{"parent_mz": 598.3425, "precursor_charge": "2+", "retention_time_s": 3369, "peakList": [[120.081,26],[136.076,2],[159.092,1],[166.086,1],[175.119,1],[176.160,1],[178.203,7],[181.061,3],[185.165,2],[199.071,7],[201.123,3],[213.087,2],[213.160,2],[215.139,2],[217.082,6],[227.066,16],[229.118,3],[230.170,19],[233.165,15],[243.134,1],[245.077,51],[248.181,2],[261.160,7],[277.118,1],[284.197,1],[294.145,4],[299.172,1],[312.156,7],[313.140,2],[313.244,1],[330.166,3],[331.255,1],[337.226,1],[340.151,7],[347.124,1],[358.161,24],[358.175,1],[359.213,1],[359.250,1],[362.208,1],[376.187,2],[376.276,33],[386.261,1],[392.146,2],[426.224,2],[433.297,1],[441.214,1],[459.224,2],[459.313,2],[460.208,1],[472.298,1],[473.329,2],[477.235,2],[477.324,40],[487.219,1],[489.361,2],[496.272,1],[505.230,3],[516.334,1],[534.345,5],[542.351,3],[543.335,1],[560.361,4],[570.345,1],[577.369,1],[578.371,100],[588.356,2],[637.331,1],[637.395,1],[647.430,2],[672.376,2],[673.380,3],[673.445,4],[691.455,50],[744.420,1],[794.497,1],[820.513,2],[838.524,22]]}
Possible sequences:
1. EDLFITTK(tmt), moderate, 65%
2. EDIFLTTK(tmt), very low, 35%
Explained peaks for the first candidate: 120.08 = F immonium, 201.12 = internal DL-CO, 215.14 = internal IT, 217.08 = a(2), 227.07 = b(2)-H2O, 229.12 = internal DL, 230.17 = whole tag, 233.17 = internal LF-CO, 245.08 = b(2), 261.16 = internal LF, 330.17 = a(3), 337.23 = y(4)-H2O^2, 340.15 = b(3)-H2O, 358.16 = b(3), 359.25 = y(1)-NH3, 362.21 = internal FIT, 376.19 = internal DLF, 376.28 = y(1), 459.31 = y(2)-H2O, 477.24 = a(4), 477.32 = y(2), 487.22 = b(4)-H2O, 505.23 = b(4), 560.36 = y(3)-H2O, 578.37 = y(3), 673.45 = y(4)-H2O, 691.46 = y(4), 820.51 = y(5)-H2O, 838.52 = y(5)

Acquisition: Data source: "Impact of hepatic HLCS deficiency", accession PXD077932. Sample species: Mus musculus. Peptides were produced with trypsin as the protease. Spectra were recorded on Orbitrap Fusion Lumos using HCD fragmentation.